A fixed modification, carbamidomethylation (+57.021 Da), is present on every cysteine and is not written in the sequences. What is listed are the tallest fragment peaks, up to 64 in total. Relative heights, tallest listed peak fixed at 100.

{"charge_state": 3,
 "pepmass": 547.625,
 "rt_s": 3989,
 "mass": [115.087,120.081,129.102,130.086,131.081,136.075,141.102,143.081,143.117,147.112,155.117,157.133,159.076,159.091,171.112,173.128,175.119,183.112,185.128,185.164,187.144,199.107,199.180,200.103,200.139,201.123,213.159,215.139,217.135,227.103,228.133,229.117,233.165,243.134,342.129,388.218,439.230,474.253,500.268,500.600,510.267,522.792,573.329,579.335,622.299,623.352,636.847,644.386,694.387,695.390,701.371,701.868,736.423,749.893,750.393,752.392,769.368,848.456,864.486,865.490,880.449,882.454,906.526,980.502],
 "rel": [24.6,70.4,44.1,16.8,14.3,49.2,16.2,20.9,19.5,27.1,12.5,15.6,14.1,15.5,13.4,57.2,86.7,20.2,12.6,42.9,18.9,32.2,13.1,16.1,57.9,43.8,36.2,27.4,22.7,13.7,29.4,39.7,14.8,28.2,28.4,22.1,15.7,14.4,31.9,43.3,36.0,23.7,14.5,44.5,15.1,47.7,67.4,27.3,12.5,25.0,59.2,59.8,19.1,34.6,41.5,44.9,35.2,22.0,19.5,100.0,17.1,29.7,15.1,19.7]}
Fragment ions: 175.119 y1 +R; 522.792 y9++; 579.335 y10++ +L; 636.847 y11++ +D; 701.371 y12++ +E; 749.893 y13++ +P; 500.268 y13+++; 143.081 b2 +AA; 769.368 b8; 882.454 b9 +I; 115.087 a2; 342.129 internal-PED; 500.600 y13+++ isotope; 701.868 y12++ isotope; 750.393 y13++ isotope
Possible identities:
  AAPEDLATIEEGLRR, confident
Molecular formula: C69H117N21O25
Theoretical neutral mass: 1639.8529 Da
Share of listed intensity explained: 32%
Residues the ladder does not order: A7-T8, E10-R14

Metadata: Sample: Phaeocystis antarctica. For digestion, trypsin was used. The mass spectrometer was Q Exactive.